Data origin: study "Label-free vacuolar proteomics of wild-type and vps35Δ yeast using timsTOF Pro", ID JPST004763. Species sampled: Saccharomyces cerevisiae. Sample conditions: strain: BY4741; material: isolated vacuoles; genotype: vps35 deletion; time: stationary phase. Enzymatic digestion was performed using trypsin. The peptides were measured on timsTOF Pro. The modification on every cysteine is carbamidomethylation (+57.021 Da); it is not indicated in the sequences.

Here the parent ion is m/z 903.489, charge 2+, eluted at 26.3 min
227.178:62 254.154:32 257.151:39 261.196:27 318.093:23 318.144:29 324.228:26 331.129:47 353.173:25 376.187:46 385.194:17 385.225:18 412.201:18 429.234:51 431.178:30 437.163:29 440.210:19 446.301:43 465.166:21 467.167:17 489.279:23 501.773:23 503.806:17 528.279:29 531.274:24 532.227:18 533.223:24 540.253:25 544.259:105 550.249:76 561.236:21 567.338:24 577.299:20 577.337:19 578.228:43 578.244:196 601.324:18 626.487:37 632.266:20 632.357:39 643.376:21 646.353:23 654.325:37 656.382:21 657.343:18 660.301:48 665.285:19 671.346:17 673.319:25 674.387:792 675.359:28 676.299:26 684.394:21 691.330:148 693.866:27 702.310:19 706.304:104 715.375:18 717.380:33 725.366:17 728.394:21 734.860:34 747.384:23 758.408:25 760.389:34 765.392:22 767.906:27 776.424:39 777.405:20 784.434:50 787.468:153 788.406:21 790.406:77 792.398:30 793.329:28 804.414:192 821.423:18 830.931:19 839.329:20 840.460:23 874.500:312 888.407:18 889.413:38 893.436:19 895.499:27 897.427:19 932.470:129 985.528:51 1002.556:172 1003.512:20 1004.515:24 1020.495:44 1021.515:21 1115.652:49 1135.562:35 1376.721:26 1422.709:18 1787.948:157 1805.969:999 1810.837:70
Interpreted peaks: b2 at 227.18, internal SDD at 318.09, internal DFL at 376.19, b4 at 429.23, internal ISDD at 431.18, y4 at 446.30, b5 at 544.26, y5 at 577.34, y6-H2O at 656.38, b6-H2O at 673.32, y6 at 674.39, b6 at 691.33, y7 at 787.47, y14^2 at 790.41, b7 at 804.41, y8 at 874.50, b8 at 932.47, y9-NH3 at 985.53, y9 at 1002.56, y10 at 1115.65, prec at 1805.97
Potential peptides:
* LISDDFLQSLPMSVIK (prob. 99%)
Modifications: none
Chemical formula: C82H136N18O25S
Monoisotopic mass: 1804.9645 Da
Bond coverage: 10 of 15
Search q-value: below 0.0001
From protein: Protein MON2 (MON2, P48563)
Location: 932-947